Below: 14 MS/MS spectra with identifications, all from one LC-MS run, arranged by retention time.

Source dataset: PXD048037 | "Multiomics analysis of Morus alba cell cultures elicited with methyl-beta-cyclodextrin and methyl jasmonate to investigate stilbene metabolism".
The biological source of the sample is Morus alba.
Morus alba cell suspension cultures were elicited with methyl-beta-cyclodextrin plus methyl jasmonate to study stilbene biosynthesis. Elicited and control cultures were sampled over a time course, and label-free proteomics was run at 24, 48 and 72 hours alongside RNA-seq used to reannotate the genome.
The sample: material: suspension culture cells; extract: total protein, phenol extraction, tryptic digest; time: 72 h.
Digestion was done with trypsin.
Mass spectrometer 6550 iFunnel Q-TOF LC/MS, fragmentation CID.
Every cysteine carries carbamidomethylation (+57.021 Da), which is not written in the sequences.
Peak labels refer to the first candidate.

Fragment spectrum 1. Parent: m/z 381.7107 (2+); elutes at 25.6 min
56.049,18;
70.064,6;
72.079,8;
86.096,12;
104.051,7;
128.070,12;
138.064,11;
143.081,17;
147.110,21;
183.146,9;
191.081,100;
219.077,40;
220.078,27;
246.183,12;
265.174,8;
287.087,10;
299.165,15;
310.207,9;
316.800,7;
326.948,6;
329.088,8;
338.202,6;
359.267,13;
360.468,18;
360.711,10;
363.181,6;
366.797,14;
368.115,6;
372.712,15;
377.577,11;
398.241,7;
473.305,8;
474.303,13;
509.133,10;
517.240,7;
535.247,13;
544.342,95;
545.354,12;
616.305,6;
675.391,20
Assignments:
147.110,y1 +K
246.183,y2 +V
359.267,y3 +I
473.305,y4 +N
544.342,y5 +A
675.391,y6 +M
338.202,y6^2+
219.077,b2 +SM
517.240,b5 +ANI
616.305,b6 +V
191.081,a2
372.712,precursor-H2O^2+
72.079,Imm-V
86.096,Imm-L/I
104.051,Imm-M
Candidate sequences:
  SMANIVK [90%]
Elemental formula: C32H59N9O10S; Protein match: Charged multivesicular body protein 1 (L484_008124, W9R194)

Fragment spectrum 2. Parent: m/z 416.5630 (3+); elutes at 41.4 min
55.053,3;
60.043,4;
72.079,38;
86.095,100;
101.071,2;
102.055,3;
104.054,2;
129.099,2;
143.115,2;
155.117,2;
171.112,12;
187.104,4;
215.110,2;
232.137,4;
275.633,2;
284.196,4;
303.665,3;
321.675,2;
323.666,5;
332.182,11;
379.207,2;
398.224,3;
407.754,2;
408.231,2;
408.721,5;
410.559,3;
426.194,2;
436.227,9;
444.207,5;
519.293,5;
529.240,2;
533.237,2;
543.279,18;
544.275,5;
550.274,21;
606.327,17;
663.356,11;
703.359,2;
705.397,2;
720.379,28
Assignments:
519.293,y5
606.327,y6 +S
303.665,y6^2+
705.397,y7 +V
444.207,b4
543.279,b5 +V
321.675,b6^2+ +V
426.194,b4-H2O
410.559,precursor-H2O^3+
60.043,Imm-S
72.079,Imm-V
86.095,Imm-L/I
102.055,Imm-E
104.054,Imm-M
Candidate sequences:
  KAEDVVSGMLAK [90%]
Elemental formula: C53H94N14O18S; Protein match: Protein vip1 (L484_017758, W9RDT5)

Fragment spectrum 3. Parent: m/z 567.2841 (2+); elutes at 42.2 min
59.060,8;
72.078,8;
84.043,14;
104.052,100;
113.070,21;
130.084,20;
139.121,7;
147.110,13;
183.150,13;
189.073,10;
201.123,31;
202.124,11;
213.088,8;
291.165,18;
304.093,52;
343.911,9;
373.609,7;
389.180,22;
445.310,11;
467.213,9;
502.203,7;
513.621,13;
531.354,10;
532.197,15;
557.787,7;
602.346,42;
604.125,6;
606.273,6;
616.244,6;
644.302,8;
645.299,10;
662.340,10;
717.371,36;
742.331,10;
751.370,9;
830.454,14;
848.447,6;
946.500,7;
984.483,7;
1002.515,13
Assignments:
147.110,y1 +K
291.165,y3 +GS
602.346,y6 +PLT
717.371,y7 +D
830.454,y8 +I
1002.515,y10 +GD
304.093,b3 +MGD
532.197,b5 +ID
742.331,b7 +PL
130.084,y1-NH3
984.483,y10-H2O
104.052,Imm-M
Candidate sequences:
  MGDIDPLTGSK [90%]
Elemental formula: C47H80N12O18S; Protein match: Peroxidase (L484_002213, W9QCN8)

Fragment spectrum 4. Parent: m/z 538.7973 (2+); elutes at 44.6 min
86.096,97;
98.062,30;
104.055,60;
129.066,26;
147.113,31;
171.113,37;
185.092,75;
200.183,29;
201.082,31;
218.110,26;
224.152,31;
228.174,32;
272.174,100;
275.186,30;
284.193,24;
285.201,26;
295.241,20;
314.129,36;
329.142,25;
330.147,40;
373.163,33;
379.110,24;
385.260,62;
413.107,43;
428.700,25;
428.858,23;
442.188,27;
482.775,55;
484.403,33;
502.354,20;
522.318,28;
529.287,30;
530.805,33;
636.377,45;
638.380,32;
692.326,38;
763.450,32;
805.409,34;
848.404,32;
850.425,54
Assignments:
272.174,y2 +PR
385.260,y3 +I
522.318,y4 +H
763.450,y6 +QI
185.092,b2 +[Acetyl]-AA
314.129,b3 +E
442.188,b4 +Q
692.326,b6 +IH
805.409,b7 +I
329.142,internal AEQ
86.096,Imm-L/I
Candidate sequences:
  [Acetyl]-AAEQIHIPR [99%]
Elemental formula: C47H77N15O14; Protein match: Putative aldo-keto reductase 1 (L484_024588, W9RQW4)

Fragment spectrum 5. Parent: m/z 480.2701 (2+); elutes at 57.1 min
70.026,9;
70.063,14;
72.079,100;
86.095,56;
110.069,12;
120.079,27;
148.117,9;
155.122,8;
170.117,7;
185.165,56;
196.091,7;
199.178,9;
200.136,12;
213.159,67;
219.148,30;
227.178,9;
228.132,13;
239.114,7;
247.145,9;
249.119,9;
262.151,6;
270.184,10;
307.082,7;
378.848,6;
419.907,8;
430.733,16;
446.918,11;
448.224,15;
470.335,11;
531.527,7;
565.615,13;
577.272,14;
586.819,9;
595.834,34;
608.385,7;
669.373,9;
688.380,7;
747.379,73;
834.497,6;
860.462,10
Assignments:
262.151,y2 +SR
448.224,y3 +W
577.272,y4 +E
747.379,y6 +GL
860.462,y7 +L
430.733,y7^2+
213.159,b2 +VL
270.184,b3 +G
185.165,a2
72.079,Imm-V
86.095,Imm-L/I
Candidate sequences:
  VLGLEWSR [99%]
Elemental formula: C44H70N12O12; Protein match: Outer envelope pore protein 24 (L484_021189, W9SHG8)

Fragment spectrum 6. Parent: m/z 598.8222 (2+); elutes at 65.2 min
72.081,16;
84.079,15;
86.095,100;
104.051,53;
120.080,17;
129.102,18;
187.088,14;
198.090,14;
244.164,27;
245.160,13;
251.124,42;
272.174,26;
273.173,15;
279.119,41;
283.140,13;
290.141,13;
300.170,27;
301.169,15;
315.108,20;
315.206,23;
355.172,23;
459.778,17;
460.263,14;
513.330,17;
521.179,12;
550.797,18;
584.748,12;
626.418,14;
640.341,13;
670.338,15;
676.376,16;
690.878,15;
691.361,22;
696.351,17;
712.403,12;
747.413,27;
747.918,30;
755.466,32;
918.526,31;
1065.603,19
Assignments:
244.164,y2 +PK
315.206,y3 +A
513.330,y5 +VV
626.418,y6 +I
755.466,y7 +E
918.526,y8 +Y
1065.603,y9 +F
279.119,b2 +MF
129.102,y1-H2O
251.124,a2
72.081,Imm-V
86.095,Imm-L/I
104.051,Imm-M
120.080,Imm-F
Candidate sequences:
  MFYEIVVAPK [99%]
Elemental formula: C58H89N11O14S; Protein match: Bifunctional purine biosynthesis protein PurH (L484_015524, W9RJE8)

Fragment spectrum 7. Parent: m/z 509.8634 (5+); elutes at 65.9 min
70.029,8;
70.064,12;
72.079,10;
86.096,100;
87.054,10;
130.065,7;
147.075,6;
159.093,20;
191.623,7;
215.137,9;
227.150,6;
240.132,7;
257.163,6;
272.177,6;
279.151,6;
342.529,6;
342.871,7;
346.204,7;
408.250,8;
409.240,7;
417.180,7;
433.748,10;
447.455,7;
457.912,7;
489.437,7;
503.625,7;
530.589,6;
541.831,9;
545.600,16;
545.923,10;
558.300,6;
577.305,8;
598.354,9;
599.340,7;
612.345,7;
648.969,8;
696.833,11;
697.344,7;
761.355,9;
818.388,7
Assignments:
346.204,y3 +AQK
696.833,y12^2+
761.355,y13^2+ +E
545.600,y14^3+ +I
257.163,b2 +KQ
612.345,b6
240.132,b2-NH3
70.064,Imm-P
72.079,Imm-V
86.096,Imm-L/I
87.054,Imm-N
159.093,Imm-W
Candidate sequences:
  KQAVANLWIEVEAHHFDPNAQK [90%]
Elemental formula: C115H173N33O33; Protein match: glutathione transferase (L484_009075, W9QWQ9)

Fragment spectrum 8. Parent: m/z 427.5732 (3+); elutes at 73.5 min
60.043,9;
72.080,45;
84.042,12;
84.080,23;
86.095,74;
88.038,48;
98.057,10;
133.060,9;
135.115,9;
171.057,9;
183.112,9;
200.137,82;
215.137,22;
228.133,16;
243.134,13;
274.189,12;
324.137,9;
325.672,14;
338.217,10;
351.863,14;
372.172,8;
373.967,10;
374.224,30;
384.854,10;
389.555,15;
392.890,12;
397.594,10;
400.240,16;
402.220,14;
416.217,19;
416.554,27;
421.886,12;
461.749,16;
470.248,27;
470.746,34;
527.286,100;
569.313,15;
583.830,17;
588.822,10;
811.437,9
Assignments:
470.248,y3 +WHK
569.313,y4 +V
811.437,y6 +EI
470.746,y7^2+ +E
527.286,y8^2+ +L
351.863,y8^3+
583.830,y9^2+ +I
389.555,y9^3+
228.133,b2 +NI
461.749,y7-H2O^2+
200.137,a2
421.886,precursor-NH3^3+
215.137,internal LE-CO
243.134,internal LE
372.172,internal LEE
72.080,Imm-V
84.042,Imm-E-H2O
84.080,Imm-K-NH3
86.095,Imm-L/I
Candidate sequences:
  NILEEIVWHK [99%]
Elemental formula: C60H93N15O16; Protein match: indole-3-glycerol-phosphate synthase (L484_004864, W9QFM4)

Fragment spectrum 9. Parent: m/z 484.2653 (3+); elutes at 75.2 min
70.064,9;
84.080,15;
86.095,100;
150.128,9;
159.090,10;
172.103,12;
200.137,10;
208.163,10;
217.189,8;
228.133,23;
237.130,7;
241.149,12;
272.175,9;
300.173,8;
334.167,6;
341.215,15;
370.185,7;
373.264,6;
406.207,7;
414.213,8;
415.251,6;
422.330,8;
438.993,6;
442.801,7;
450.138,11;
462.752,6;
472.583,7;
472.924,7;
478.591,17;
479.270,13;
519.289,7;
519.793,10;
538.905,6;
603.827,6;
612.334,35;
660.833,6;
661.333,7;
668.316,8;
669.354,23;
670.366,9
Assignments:
341.215,y3 +PPK
406.207,y7^2+
519.289,y9^2+ +LL
612.334,y10^2+ +W
669.354,y11^2+ +N
228.133,b2 +LN
414.213,b3 +W
462.752,b7^2+
603.827,y10-NH3^2+
660.833,y11-NH3^2+
200.137,a2
478.591,precursor-NH3^3+
70.064,Imm-P
84.080,Imm-K-NH3
86.095,Imm-L/I
159.090,Imm-W
661.333,y11-NH3^2+ iso1
Candidate sequences:
  LNWLLHFGEPPK [99%]
Elemental formula: C71H103N17O16; Protein match: 2-hydroxyacyl-CoA lyase (L484_027106, W9S901)

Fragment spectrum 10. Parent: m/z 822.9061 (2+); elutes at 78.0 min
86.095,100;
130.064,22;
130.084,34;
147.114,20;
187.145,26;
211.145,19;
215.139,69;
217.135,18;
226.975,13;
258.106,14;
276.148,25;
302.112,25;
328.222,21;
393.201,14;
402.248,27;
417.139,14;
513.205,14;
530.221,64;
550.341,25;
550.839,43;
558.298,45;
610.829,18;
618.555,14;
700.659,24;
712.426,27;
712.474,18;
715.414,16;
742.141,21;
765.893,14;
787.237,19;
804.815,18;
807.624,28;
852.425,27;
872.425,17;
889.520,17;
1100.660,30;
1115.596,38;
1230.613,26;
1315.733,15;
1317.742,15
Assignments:
402.248,y3 +LNR
1115.596,y10
558.298,y10^2+
1230.613,y11 +D
302.112,b2 +WD
530.221,b4 +ID
86.095,Imm-L/I
Candidate sequences:
  WDIDPSGEIMVLNR [90%]
Elemental formula: C72H113N19O23S; Protein match: Uncharacterized protein (L484_001701, W9R7K2)

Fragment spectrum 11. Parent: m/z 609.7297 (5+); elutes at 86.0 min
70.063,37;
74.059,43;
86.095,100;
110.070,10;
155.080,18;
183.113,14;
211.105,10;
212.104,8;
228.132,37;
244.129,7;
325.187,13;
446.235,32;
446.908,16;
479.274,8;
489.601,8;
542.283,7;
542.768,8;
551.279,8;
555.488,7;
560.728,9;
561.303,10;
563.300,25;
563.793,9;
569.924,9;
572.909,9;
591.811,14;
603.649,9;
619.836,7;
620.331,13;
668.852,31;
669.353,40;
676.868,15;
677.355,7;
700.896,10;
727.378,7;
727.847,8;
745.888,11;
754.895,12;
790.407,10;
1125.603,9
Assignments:
727.378,y6
542.283,y10^2+
591.811,y11^2+ +V
620.331,y12^2+ +G
668.852,y13^2+ +P
446.235,y13^3+
754.895,y15^2+ +AT
790.407,y16^2+ +A
228.132,b2 +LN
325.187,b3 +P
676.868,b12^2+
745.888,y15-H2O^2+
211.105,b2-NH3
155.080,internal PG
212.104,internal NP
244.129,internal AAT
70.063,Imm-P
74.059,Imm-T
86.095,Imm-L/I
110.070,Imm-H
669.353,y13^2+ iso1
Candidate sequences:
  LNPLVSHLSLYDIAATPGVAADVSHINTR [90%]
Elemental formula: C135H218N38O42; Protein match: Malate dehydrogenase (L484_018688, W9S9W9)

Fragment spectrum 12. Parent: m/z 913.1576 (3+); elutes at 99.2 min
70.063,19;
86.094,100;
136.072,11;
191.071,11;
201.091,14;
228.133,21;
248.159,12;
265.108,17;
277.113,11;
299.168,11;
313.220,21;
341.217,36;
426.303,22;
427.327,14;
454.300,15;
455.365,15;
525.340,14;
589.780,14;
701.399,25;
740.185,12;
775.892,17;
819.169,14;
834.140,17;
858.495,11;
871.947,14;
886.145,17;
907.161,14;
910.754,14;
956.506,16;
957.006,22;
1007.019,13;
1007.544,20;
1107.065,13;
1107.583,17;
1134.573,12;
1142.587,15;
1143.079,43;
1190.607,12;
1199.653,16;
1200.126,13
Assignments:
248.159,y2 +TK
701.399,y6
956.506,y18^2+
1007.019,y19^2+ +T
1107.065,y21^2+ +EA
1142.587,y22^2+ +A
228.133,b3 +GGL
341.217,b4 +L
454.300,b5 +I
525.340,b6 +A
1190.607,y23-NH3^2+
313.220,a4
907.161,precursor-H2O^3+
70.063,Imm-P
86.094,Imm-L/I
957.006,y18^2+ iso1
Candidate sequences:
  GGLLIAEATGISDTSLGFPHVPGIWTK [90%]
Elemental formula: C126H197N31O37

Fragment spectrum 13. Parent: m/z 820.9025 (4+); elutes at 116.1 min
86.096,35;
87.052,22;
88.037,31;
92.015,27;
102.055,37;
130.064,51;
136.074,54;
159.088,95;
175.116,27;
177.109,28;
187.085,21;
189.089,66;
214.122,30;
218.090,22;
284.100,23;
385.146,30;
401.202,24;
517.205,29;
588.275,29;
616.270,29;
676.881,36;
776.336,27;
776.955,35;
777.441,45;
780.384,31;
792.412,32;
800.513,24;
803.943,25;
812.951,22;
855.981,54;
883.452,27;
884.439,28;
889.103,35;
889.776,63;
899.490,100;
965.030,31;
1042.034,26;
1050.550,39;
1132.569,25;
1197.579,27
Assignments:
175.116,y1 +R
676.881,y10^2+
776.955,y12^2+ +TV
855.981,y14^2+ +SA
899.490,y15^2+ +S
965.030,y16^2+ +M
1050.550,y18^2+ +GN
889.103,y22^3+
517.205,b4
616.270,b5 +V
803.943,y13-NH3^2+
1042.034,y18-NH3^2+
385.146,b3-H2O
189.089,a2
588.275,a5
86.096,Imm-L/I
102.055,Imm-E
136.074,Imm-Y
Candidate sequences:
  DTWNVWSEYGNMSSATVFFILNQMRKR [90%]
Elemental formula: C147H218N40O42S2

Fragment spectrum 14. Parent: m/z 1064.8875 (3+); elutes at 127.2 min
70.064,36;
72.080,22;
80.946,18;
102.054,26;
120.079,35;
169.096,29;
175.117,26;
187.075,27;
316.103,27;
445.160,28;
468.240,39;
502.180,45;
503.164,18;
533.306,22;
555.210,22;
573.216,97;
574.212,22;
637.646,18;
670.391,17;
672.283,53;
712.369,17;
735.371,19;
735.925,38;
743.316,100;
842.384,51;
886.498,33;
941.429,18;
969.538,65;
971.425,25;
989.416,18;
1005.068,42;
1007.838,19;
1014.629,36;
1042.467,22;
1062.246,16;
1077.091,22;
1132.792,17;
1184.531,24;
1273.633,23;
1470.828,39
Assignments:
175.117,y1 +R
1014.629,y9
1470.828,y13
735.925,y13^2+
969.538,y18^2+
1005.068,y19^2+ +A
445.160,b4
502.180,b5 +G
573.216,b6 +A
672.283,b7 +V
743.316,b8 +A
842.384,b9 +V
971.425,b10 +E
1042.467,b11 +A
1184.531,b13 +AA
555.210,b6-H2O
102.054,a1
169.096,internal AP
70.064,Imm-P
72.080,Imm-V
Candidate sequences:
  [Acetyl]-SGEEGAVAVEAAAAPALGEPMDITTALQLVLR [90%]
Elemental formula: C138H230N36O48S; Protein match: 40S ribosomal protein S12 (L484_013506, W9R0I8)